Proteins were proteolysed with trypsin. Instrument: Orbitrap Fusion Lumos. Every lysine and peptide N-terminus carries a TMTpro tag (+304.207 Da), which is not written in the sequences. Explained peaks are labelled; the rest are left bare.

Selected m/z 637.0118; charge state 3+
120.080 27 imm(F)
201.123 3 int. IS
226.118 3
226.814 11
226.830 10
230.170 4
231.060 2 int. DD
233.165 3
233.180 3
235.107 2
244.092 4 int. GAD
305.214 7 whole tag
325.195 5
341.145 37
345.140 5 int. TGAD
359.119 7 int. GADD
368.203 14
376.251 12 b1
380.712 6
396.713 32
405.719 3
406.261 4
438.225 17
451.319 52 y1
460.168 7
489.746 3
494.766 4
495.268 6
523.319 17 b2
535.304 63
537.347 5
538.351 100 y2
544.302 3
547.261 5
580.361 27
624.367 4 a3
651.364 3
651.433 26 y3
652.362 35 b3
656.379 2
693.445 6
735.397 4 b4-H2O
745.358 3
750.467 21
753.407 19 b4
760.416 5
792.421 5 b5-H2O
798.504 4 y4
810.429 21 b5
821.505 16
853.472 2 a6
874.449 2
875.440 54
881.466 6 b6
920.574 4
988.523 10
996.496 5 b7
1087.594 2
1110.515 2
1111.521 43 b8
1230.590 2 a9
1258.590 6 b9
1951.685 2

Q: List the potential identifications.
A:
- AFETGADDFISK [0.99]

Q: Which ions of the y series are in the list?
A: y1, y2, y3 and y4.

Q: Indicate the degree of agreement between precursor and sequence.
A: By calculation the m/z is 637.0115, which means an error of +0.5 ppm.

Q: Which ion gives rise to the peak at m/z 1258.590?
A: What appears at m/z 1258.590 is b9, namely the first 9 residues (AFETGADDF), charge 1+.